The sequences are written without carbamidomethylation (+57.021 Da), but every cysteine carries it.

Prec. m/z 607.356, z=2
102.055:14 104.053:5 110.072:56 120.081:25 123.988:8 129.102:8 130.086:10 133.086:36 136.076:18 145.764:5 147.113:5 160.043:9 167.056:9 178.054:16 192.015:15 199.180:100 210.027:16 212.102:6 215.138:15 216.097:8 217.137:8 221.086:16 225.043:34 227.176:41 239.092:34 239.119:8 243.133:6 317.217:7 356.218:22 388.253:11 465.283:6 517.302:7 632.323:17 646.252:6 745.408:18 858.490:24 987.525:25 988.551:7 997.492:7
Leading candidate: LLELLDEAGLK (confident)
Mods: none
Calculated mass: 1212.6966 Da
Share of listed intensity explained: 48%
Neutral mass: 1212.697 Da
Stretches of unproven order: G9-L10
Matched peaks:
102.055 14 imm(E)
104.053 5 unknown
110.072 56 unknown
120.081 25 unknown
123.988 8 unknown
129.102 8 y1-H2O
130.086 10 y1-NH3
133.086 36 unknown
136.076 18 unknown
145.764 5 unknown
147.113 5 y1
160.043 9 unknown
167.056 9 unknown
178.054 16 unknown
192.015 15 unknown
199.180 100 a2
210.027 16 unknown
212.102 6 unknown
215.138 15 int LE-CO
216.097 8 unknown
217.137 8 unknown
221.086 16 unknown
225.043 34 unknown
227.176 41 b2
239.092 34 unknown
239.119 8 unknown
243.133 6 int LE
317.217 7 y3
356.218 22 b3
388.253 11 y4
465.283 6 unknown
517.302 7 y5
632.323 17 y6
646.252 6 unknown
745.408 18 y7
858.490 24 y8
987.525 25 y9
988.551 7 unknown
997.492 7 unknown

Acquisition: Proteolysis: trypsin. MS/MS acquired on Orbitrap Fusion. Fragment peaks have been charge-reduced to 1+ wherever their charge could be determined.